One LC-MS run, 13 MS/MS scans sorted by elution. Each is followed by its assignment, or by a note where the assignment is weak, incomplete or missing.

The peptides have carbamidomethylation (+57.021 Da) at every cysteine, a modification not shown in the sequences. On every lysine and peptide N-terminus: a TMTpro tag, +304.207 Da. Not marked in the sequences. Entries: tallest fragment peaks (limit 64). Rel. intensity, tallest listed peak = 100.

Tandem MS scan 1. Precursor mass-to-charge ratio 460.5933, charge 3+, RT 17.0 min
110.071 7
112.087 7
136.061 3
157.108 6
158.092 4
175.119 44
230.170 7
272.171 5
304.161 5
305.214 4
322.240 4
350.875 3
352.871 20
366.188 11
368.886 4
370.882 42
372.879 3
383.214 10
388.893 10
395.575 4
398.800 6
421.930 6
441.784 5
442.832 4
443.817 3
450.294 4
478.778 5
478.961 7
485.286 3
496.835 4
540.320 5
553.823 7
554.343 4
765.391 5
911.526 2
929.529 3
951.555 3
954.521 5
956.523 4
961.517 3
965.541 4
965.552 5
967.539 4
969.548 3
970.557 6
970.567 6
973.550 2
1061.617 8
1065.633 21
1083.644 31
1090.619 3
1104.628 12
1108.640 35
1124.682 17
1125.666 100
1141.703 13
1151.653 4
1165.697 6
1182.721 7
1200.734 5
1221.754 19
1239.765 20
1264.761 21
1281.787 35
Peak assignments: none made
Best hit: unidentified

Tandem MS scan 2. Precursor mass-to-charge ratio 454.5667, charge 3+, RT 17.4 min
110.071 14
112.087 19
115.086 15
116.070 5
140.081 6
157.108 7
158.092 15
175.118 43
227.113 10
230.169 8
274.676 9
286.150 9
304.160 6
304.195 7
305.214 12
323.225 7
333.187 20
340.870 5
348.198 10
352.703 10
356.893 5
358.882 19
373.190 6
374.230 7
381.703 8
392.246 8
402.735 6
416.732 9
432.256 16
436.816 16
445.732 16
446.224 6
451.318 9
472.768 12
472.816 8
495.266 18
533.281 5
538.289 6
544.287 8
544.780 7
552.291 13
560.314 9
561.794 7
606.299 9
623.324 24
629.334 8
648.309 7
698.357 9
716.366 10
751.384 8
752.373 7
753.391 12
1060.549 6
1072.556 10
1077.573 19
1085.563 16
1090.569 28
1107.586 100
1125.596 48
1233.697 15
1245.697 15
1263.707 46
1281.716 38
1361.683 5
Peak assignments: y1 +R = 175.118; y3 +GT = 333.187; y4 +V = 432.256; y5 +Q = 560.314; b1 +S = 392.246; b2²⁺ +R = 274.676; y1-H2O = 157.108; y1-NH3 = 158.092; y6-H3PO4 = 629.334; y7-H3PO4 = 716.366; b4-H3PO4²⁺ = 352.703; b5-H3PO4²⁺ = 416.732; p = 1361.683; R-NH3 immonium = 112.087; whole tag = 305.214
Best hit: SRSS[+79.9663]QVGTR
Confidence in the match: 0.75
Alternative assignments: SRS[+79.9663]SQVGTR (0.20)
Protein match: Inner centromere protein (Incenp, Q9WU62)
Position in protein: 91-99

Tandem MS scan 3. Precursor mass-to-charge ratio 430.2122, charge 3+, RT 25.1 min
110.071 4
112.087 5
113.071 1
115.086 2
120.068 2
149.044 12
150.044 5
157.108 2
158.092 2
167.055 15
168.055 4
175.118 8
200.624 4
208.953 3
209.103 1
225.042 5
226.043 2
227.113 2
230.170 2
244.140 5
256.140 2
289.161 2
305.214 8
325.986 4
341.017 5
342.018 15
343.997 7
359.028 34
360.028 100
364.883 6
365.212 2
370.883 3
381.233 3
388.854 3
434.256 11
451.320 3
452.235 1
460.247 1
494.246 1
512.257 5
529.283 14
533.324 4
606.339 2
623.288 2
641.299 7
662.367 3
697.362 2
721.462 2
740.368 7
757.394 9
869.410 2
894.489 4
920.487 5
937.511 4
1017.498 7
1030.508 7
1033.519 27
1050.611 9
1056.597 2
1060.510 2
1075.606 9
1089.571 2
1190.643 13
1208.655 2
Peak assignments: y1 +R = 175.118; b1 +E = 434.256; b2 +V = 533.324; b3 +E = 662.367; y1-H2O = 157.108; y1-NH3 = 158.092; y2-H3PO4 = 244.140; y3-H3PO4²⁺ = 200.624; y4-H3PO4 = 529.283; y6-H3PO4 = 757.394; R-NH3 immonium = 112.087; whole tag = 305.214
Best hit: EVEERS[+79.9663]R
Confidence in the match: 0.90
Alternative assignments: -
Share of listed intensity explained: 17%

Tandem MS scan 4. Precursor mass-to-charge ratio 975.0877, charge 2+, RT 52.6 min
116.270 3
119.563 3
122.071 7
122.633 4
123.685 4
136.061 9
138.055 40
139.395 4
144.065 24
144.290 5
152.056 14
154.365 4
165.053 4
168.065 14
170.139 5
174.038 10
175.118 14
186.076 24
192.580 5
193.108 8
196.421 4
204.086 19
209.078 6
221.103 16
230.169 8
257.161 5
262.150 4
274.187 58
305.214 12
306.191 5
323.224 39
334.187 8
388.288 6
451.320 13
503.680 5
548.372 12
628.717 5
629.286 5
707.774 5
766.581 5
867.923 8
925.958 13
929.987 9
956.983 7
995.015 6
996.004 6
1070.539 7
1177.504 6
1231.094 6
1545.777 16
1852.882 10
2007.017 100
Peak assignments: none made
Best hit: not identified

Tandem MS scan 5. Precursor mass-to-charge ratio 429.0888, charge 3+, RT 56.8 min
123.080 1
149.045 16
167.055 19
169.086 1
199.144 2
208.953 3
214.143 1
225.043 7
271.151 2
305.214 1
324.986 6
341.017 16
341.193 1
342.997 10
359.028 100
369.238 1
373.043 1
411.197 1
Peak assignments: none made
Best hit: unidentified

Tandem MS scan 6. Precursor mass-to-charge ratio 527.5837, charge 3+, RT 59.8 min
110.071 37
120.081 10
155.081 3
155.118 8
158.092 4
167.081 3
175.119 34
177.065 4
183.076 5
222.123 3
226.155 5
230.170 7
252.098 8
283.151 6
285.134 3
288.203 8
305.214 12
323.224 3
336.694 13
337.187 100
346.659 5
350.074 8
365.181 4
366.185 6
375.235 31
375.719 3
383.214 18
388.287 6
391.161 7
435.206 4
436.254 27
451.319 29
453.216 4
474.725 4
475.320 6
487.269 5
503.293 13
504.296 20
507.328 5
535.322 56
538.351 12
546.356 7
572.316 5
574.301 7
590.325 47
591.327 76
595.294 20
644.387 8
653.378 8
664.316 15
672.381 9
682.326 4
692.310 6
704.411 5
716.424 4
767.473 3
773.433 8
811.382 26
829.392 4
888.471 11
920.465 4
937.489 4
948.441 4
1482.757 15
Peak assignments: y1 +R = 175.119; y3 +AH = 383.214; y5 +PD = 595.294; b1 +M = 436.254; b2 +V = 535.322; b3 +H = 672.381; b3²⁺ = 336.694; y1-NH3 = 158.092; y3-NH3 = 366.185; y6-H3PO4 = 664.316; y7-H3PO4 = 811.382; y8-H3PO4 = 948.441; y8-H3PO4²⁺ = 474.725; b5-H3PO4 = 888.471; a2 = 507.328; a3 = 644.387; H immonium = 110.071; F immonium = 120.081; whole tag = 305.214
Best hit: MVHFS[+79.9663]PDAHR
Confidence in the match: 0.95
Alternative assignments: -
Share of listed intensity explained: 38%
Protein match: G patch domain-containing protein 2 (Gpatch2, Q7TQC7)
Position in protein: 377-386

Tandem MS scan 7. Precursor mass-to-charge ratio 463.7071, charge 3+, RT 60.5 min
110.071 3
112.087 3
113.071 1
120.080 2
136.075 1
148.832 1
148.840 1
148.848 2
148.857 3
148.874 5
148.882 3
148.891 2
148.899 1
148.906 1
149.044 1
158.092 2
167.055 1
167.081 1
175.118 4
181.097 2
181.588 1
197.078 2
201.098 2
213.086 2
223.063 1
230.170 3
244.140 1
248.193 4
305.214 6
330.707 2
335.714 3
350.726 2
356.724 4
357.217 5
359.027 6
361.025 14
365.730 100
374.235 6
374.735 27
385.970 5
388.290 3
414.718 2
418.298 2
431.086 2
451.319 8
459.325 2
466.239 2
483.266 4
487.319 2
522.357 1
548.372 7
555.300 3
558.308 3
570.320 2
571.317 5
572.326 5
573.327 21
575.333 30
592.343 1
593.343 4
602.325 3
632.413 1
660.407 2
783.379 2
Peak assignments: none made
Best hit: no peptide assigned

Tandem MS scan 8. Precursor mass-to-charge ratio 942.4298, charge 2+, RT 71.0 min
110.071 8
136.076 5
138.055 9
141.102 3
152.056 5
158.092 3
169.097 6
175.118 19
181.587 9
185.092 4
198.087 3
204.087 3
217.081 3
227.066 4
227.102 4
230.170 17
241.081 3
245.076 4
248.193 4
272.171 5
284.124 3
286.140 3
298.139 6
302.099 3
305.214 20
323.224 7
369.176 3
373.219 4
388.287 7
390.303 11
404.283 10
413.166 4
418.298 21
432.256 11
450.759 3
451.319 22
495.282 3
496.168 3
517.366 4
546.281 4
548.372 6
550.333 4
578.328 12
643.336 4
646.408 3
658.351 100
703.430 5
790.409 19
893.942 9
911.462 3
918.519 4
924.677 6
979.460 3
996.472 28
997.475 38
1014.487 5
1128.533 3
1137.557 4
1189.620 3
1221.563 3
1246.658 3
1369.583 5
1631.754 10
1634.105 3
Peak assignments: y1 +R = 175.118; y4 +GSL = 432.256; y6 +PE = 658.351; b1 +I = 418.298; b2 +C = 578.328; b4 +PD = 790.409; y1-NH3 = 158.092; y10-H3PO4 = 996.472; b8-H3PO4 = 1128.533; a1 = 390.303; a2 = 550.333; int. PE = 227.102; int. PEG = 284.124; whole tag = 305.214
Best hit: ICPDPGS[+79.9663]DPEGSLR
Confidence in the match: 0.85
Alternative assignments: -
Share of listed intensity explained: 46%
Protein match: General transcription factor 3C polypeptide 1 (Gtf3c1, Q8K284)
Position in protein: 1057-1070

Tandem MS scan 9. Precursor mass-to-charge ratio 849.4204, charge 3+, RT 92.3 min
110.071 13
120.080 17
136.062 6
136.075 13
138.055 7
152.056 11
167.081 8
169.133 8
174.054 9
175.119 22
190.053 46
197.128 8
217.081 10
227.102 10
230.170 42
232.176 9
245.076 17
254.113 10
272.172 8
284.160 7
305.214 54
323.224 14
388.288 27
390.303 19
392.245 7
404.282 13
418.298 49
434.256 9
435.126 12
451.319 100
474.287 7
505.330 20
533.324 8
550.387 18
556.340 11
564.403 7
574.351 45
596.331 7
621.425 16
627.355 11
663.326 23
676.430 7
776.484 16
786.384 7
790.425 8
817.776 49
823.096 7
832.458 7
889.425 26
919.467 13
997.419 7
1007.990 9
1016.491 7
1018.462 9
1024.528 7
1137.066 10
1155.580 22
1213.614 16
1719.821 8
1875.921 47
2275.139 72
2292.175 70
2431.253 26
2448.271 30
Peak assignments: none made
Best hit: unknown

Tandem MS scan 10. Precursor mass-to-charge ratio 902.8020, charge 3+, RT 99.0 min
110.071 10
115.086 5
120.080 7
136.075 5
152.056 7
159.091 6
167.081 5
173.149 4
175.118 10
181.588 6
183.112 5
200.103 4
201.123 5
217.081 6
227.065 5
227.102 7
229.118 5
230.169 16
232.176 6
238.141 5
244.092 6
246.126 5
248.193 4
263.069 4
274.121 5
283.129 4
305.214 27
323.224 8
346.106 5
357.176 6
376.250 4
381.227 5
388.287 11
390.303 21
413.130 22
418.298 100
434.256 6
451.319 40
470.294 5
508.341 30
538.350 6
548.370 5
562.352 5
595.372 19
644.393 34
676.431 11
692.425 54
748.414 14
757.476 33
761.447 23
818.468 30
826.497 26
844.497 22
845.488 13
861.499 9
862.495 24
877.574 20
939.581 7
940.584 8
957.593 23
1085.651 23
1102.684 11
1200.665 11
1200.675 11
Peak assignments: y1 +K = 451.319; y2 +G = 508.341; y3 +S = 595.372; y4 +P = 692.425; b1 +I = 418.298; b3 +PE = 644.393; b4 +I = 757.476; b6 +SI = 957.593; b7 +Q = 1085.651; b8 +D = 1200.675; y5-H3PO4 = 761.447; y5-H3PO4²⁺ = 381.227; y6-H3PO4 = 862.495; b5-H2O = 826.497; b6-H2O = 939.581; a1 = 390.303; int. IS-H2O = 183.112; int. AQ = 200.103; int. IS = 201.123; int. PE = 227.102; int. QD = 244.092; int. DM[+15.9949] = 263.069; int. IQD = 357.176; whole tag = 305.214; b6-H2O isotope = 940.584
Best hit: IPEISIQDM[+15.9949]TAQVTS[+79.9663]PSGK
Confidence in the match: 0.99
Alternative assignments: -
Share of listed intensity explained: 61%
Protein match: Filamin-A (Flna, Q8BTM8)
Position in protein: 2166-2184

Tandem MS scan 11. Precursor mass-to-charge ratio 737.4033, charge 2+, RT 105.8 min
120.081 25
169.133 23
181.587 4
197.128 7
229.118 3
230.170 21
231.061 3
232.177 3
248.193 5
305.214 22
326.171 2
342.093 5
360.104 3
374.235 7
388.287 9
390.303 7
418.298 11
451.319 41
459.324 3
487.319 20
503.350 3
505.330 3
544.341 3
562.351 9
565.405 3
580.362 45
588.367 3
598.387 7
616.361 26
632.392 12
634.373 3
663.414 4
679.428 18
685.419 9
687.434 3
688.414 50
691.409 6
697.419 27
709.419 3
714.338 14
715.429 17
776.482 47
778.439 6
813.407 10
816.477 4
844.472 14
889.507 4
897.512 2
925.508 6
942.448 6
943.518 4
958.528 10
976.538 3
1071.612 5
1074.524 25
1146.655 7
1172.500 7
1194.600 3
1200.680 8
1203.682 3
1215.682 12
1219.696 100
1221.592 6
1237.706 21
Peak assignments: y1 +K = 451.319; y2 +F = 598.387; y3 +S = 685.419; y5 +GF = 889.507; b1 +L = 418.298; y6-H3PO4 = 958.528; b2-H3PO4 = 487.319; b3-H3PO4 = 544.341; b4-H3PO4 = 691.409; b5-H3PO4 = 778.439; b6-H3PO4 = 925.508; a1 = 390.303; p-H3PO4²⁺ = 688.414; F immonium = 120.081; whole tag = 305.214
Best hit: LS[+79.9663]GFSFK
Confidence in the match: 0.95
Alternative assignments: -
Share of listed intensity explained: 28%
Protein match: Myristoylated alanine-rich C-kinase substrate (Marcks, P26645)
Position in protein: 159-165

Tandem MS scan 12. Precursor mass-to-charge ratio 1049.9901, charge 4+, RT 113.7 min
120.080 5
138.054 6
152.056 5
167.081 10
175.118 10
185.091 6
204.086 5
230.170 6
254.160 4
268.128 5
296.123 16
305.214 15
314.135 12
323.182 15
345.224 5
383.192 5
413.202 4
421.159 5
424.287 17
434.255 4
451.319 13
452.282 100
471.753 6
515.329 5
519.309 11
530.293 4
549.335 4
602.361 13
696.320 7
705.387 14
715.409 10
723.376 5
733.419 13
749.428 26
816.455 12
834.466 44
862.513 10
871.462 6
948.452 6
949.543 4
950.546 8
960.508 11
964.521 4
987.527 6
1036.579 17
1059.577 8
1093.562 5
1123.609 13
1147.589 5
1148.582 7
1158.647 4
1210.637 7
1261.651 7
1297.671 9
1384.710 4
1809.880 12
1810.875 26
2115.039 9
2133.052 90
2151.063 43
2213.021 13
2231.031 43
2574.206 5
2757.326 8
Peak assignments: none made
Best hit: unidentified

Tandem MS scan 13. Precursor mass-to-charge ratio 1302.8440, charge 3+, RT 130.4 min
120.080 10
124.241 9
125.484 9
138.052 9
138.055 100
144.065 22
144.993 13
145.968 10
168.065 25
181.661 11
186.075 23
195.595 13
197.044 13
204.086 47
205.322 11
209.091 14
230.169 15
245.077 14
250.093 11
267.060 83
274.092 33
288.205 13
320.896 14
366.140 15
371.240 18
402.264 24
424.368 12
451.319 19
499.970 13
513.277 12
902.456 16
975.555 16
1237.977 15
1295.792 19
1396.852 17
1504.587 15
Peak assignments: none made
Best hit: none found

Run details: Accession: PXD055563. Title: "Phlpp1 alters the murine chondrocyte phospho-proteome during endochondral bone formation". Derived from Mus musculus. Sample details: material: chondrocytes; extract: phosphopeptide enriched (Fe-NTA); fraction: 12. Peptides were produced with trypsin as the protease. Measurements were performed with Orbitrap Fusion Lumos as the instrument.